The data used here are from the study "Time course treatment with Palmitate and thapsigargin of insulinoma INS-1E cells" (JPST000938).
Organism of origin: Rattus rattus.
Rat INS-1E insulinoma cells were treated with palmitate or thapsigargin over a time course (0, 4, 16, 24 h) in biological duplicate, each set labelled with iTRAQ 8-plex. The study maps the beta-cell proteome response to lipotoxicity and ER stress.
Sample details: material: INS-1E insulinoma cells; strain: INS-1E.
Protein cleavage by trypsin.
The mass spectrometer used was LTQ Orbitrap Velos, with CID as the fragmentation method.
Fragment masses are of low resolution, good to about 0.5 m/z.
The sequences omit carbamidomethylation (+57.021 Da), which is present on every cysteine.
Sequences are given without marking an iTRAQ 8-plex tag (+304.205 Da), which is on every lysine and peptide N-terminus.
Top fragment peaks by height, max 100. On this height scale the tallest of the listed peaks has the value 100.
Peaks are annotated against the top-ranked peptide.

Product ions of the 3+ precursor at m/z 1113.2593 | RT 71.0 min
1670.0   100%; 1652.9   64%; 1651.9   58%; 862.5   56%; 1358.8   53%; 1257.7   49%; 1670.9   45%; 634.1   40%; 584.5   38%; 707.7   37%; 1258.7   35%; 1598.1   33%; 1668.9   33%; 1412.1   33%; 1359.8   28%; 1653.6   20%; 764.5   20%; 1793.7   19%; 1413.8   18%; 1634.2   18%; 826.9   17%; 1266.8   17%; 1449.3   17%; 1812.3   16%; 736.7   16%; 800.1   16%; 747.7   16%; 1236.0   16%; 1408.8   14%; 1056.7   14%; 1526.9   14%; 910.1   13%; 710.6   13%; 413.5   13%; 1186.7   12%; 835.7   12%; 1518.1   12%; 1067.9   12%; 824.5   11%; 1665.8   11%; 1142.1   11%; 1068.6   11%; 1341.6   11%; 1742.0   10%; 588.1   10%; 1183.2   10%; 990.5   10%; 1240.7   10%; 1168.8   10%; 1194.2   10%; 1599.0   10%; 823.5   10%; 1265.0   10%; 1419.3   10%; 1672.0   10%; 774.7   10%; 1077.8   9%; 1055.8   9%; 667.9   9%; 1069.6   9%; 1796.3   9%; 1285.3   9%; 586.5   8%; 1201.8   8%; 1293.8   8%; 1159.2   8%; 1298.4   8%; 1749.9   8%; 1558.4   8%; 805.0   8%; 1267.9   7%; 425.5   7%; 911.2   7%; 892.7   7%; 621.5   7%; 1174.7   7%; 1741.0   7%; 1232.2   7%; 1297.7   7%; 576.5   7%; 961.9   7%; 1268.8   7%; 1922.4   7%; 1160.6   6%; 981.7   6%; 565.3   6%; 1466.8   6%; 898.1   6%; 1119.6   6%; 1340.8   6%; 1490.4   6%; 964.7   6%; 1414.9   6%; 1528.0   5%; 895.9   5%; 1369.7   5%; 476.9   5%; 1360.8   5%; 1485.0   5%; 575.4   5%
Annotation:
y6	747.7
y8	990.5
y10	1160.6
y11	1257.7
y12	1358.8
y13++	736.7
y15	1670.0
y15++	835.7
y16	1741.0
y27++	1466.8
b5	824.5
b7	1068.6
b8++	584.5
b9	1266.8
b9++	634.1
b10	1413.8
b10++	707.7
b11	1526.9
b12	1598.1
b13	1668.9
b20++	1174.7
y11-NH3	1240.7
y12-H2O	1340.8
y12-NH3	1341.6
b16-H2O++	981.7
b7 iso1	1069.6
y11 iso1	1258.7
b9 iso1	1267.9
y12 iso1	1359.8
b10 iso1	1414.9
b11 iso1	1528.0
b12 iso1	1599.0
y15 iso1	1670.9
Peptide matches:
- TAEFAPFVVFIAAPTITPGLNEDESLQR (prob. 99%)
PTMs: only the fixed ones; Elemental formula: C146[13C]7H237N36[15N]O46; Precursor error: +0.4 ppm; Matched intensity: 46%; Cleavages seen: 15 of 27; Stretches of unproven order: A2-A5, P6-F7, P14-T15, G19-L20, N21-E22, D23-R28